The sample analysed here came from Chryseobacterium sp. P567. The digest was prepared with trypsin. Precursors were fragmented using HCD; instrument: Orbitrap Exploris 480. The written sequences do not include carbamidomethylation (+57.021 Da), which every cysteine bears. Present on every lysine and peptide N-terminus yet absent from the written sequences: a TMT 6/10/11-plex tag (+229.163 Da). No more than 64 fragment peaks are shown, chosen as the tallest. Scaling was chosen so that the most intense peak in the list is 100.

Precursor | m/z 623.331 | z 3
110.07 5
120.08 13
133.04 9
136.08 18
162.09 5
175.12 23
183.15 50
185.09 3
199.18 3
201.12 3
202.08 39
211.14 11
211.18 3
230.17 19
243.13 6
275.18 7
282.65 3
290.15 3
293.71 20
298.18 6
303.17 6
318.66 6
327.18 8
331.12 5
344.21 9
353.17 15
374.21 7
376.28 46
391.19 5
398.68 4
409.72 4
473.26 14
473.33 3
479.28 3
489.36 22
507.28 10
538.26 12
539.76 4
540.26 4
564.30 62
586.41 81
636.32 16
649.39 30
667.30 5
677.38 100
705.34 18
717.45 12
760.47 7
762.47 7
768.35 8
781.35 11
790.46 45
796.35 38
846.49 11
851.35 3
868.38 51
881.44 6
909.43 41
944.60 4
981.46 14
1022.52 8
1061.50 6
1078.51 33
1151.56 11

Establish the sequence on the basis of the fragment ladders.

Precursor neutral mass is 1866.971 Da (m/z 623.331, charge state 3+).

Stepping through the y ions from the C-terminus, beginning from water plus a proton (19.018):
y1 175.12: +156.10 = R
y2 290.15: +115.03 = D
y3 391.19: +101.04 = T
y4 538.26: +147.07 = F
y5 667.30: +129.04 = E
y6 781.35: +114.05 = N
y7 868.38: +87.03 = S
y8 981.46: +113.08 = L/I
y9 1078.51: +97.05 = P
Mass difference, last y ion to MH+: 789.47 = a stretch of undetermined residues

Here is the b series, read from the N-terminus and starting from a proton (1.007):
b1 344.21: +343.20 = N with the terminal +229.16
b2 507.28: +163.07 = Y
b3 564.30: +57.02 = G
b4 677.38: +113.08 = L/I
b5 790.46: +113.08 = L/I

NYGLLPISNEFTDR is the matched peptide, and its calculated mass is 1866.968 Da. Caveat: nothing in these steps tells L from I.

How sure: 99%
Peak labels: 677.38 [b4+], 564.30 [b3+], 868.38 [y7+], 183.15 [int. LP-CO], 790.46 [b5+], 1078.51 [y9+], 649.39 [a4+], 175.12 [y1+], 230.17 [cleaved tag], 136.08 [immonium Y], 981.46 [y8+], 120.08 [immonium F], 538.26 [y4+], 781.35 [y6+], 211.14 [int. LP], 507.28 [b2+], 344.21 [b1+], 762.47 [a5+], 298.18 [int. PIS], 1061.50 [y9-NH3+], 331.12 [int. SNE], 391.19 [y3+], 667.30 [y5+], 540.26 [y9++ iso1], 539.76 [y9++], 851.35 [y7-NH3+], 479.28 [a2+], 201.12 [int. IS], 290.15 [y2+]